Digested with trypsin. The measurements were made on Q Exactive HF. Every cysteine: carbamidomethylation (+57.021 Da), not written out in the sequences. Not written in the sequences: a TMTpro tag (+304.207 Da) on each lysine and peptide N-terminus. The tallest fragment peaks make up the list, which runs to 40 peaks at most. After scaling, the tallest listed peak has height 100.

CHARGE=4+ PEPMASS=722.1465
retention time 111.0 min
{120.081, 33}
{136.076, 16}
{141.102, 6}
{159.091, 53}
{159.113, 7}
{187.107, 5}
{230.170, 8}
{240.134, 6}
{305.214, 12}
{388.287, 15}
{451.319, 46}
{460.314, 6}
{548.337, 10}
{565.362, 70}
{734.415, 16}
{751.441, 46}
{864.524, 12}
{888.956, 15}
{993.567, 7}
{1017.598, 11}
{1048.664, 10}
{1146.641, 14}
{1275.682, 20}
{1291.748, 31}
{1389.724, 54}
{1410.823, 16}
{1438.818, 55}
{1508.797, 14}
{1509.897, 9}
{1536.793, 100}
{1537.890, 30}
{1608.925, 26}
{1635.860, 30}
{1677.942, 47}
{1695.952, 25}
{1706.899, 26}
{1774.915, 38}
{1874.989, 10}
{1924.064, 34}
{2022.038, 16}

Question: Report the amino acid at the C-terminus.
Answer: Lysine (K)

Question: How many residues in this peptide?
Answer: It contains 16 residues.

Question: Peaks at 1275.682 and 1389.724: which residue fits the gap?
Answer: The interval measures 114.042 and matches asparagine (N), residue mass 114.043.

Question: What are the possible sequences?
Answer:
1) S[Phospho]LKEENFVASVELWNK [confident, 99%]

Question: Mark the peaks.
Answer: 120.081: imm. F; 159.091: imm. W; 159.113: int. SV-CO; 187.107: int. SV; 305.214: whole tag; 451.319: y1; 460.314: b3-H3PO4^2; 548.337: y2-NH3; 565.362: y2; 734.415: y3-NH3; 751.441: y3; 864.524: y4; 888.956: b10-NH3^2; 993.567: y5; 1017.598: b3; 1048.664: b4-H3PO4; 1146.641: b4; 1275.682: b5; 1291.748: b6-H3PO4; 1389.724: b6; 1438.818: b7-H3PO4; 1508.797: a7; 1536.793: b7; 1537.890: b8-H3PO4; 1608.925: b9-H3PO4; 1635.860: b8; 1695.952: b10-H3PO4; 1706.899: b9; 1874.989: b11-H2O; 1924.064: b12-H3PO4; 2022.038: b12

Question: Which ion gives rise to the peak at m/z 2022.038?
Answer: For m/z 2022.038, the assignment is b12: the first 12 residues (SLKEENFVASVE), charge 1+.